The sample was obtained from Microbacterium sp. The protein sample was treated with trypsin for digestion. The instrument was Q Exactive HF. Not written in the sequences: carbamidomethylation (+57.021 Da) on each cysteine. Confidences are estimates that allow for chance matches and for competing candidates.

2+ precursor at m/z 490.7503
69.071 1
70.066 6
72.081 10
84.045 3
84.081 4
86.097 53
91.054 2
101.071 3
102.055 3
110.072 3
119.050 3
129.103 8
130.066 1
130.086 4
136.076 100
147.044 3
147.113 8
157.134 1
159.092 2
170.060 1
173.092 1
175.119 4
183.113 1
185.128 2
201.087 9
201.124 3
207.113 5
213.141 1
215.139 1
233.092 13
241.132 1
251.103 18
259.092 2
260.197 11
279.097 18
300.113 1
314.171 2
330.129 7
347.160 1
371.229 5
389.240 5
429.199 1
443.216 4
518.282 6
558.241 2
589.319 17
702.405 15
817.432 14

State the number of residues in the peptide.
8 residues long.

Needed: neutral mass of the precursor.
979.486 Da, calculated as (m/z − 1.00728) × 2.

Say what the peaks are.
- y1+ +K, 147.113
- y2+ +L, 260.197
- y3+ +E, 389.240
- y4+ +E, 518.282
- y5+ +A, 589.319
- y6+ +I, 702.405
- y7+ +D, 817.432
- b2+ +YD, 279.097
- y1-H2O+, 129.103
- y1-NH3+, 130.086
- y3-H2O+, 371.229
- a2+, 251.103
- internal IA-CO, 157.134
- internal AE-CO, 173.092
- internal IA, 185.128
- internal AE, 201.087
- internal EE, 259.092
- internal IAE, 314.171
- internal AEE, 330.129
- internal DIAE, 429.199
- internal IAEE, 443.216
- immonium E-H2O, 84.045
- immonium K-NH3, 84.081
- immonium L/I, 86.097
- immonium E, 102.055
- immonium Y, 136.076

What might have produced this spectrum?
YDIAEELK
Certainty: 99%